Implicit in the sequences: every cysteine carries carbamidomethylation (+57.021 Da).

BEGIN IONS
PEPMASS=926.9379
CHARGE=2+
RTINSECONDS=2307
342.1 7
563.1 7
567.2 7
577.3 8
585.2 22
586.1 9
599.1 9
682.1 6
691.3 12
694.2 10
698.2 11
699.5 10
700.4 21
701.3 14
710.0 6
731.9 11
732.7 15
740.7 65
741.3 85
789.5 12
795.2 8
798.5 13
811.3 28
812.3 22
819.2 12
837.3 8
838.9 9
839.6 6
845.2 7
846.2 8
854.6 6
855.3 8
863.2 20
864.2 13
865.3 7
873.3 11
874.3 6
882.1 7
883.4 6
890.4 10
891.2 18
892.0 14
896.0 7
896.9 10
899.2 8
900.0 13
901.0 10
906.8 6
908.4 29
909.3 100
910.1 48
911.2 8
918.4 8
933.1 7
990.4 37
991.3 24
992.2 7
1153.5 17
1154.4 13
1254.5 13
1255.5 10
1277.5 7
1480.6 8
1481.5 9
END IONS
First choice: SGLDPETYGNQNSTITR
Chance of being right: 0.99
Could also be: none
PTMs: none; Theoretical neutral mass: 1851.8599 Da; Error: +0.7 ppm; Explained intensity: 34%; Bond coverage: 9 of 16; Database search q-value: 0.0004; Observed mass: 1851.861 Da
Peak annotations: b6 at 599.1, b7-H2O at 682.1, y6 at 691.3, y13-H2O(2+) at 731.9, y13(2+) at 741.3, y14(2+) at 798.5, y7 at 819.2, b8-H2O at 845.2, y15(2+) at 855.3, b8 at 863.2, b8 iso1 at 864.2, y16(2+) at 883.4, y9 at 990.4, y9 iso1 at 991.3, y10 at 1153.5, y10 iso1 at 1154.4, y11 at 1254.5, y11 iso1 at 1255.5, y13 at 1480.6, y13 iso1 at 1481.5

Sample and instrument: The digesting enzyme was trypsin. Fragmented by CID. Low-resolution MS/MS; allow 0.5 m/z on fragment masses.